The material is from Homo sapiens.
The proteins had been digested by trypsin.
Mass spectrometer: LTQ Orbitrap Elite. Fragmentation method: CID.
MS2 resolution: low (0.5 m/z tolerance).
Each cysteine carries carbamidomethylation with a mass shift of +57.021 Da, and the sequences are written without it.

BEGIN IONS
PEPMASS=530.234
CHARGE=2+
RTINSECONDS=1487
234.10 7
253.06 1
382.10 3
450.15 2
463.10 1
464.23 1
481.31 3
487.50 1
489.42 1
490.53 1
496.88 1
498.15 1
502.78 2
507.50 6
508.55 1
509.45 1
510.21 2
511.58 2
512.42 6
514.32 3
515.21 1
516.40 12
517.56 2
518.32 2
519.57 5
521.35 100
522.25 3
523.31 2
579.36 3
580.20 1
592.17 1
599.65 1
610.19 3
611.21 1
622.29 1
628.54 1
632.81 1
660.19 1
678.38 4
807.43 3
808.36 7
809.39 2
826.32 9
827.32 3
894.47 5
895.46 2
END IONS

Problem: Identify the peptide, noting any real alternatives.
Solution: {"[Formyl]-HSEVETDSK": 0.85}

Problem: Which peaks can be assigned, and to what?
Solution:
- 521.35: p-H2O^2+
- 826.32: b7
- 234.10: y2
- 808.36: b7-H2O
- 894.47: y8
- 678.38: y6
- 579.36: y5
- 807.43: y7
- 610.19: b5
- 382.10: b3
- 827.32: b7 M+1
- 481.31: b4
- 450.15: y4
- 809.39: b7-H2O M+1
- 580.20: y5 M+1
- 611.21: b5 M+1

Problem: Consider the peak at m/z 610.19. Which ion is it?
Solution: Peak m/z 610.19 -> b5: the first 5 residues (HSEVE), charge 1+.

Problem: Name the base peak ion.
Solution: The peak at m/z 521.35 comes from p-H2O^2+, that is, the whole peptide after loss of water.

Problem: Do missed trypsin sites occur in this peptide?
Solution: Zero.